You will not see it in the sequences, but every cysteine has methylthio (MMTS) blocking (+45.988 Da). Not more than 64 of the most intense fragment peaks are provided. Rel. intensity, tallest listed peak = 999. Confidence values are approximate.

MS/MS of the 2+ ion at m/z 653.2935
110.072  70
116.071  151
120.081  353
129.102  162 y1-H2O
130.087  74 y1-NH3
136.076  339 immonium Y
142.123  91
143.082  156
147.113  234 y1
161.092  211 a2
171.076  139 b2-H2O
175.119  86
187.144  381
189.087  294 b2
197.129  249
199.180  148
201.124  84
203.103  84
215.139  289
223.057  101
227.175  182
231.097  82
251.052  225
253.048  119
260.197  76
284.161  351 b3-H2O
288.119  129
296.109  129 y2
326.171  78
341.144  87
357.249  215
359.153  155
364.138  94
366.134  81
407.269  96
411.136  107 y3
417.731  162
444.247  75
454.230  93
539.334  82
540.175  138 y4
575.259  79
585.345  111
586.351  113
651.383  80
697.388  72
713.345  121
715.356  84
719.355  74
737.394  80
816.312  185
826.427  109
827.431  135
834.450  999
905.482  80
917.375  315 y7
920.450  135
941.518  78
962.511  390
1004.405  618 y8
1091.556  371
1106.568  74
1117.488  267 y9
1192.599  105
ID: STLSTYLEDCK, 99%
Modifications: only the fixed ones; Chemical formula: C54H88N12O21S2; Mass error: +7.4 ppm; Intensity explained: 30%; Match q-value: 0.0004; Neutral mass: 1304.572 Da; Residues whose order the peaks leave open: S1-T2, T5-L7

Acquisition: The material is from Rattus norvegicus. Conditions of this sample: strain: BXH6 recombinant inbred; material: liver; genotype: Tuft1 nonsense mutant. The protein sample was treated with trypsin for digestion. Mass spectrometer Orbitrap Exploris 480, fragmentation HCD.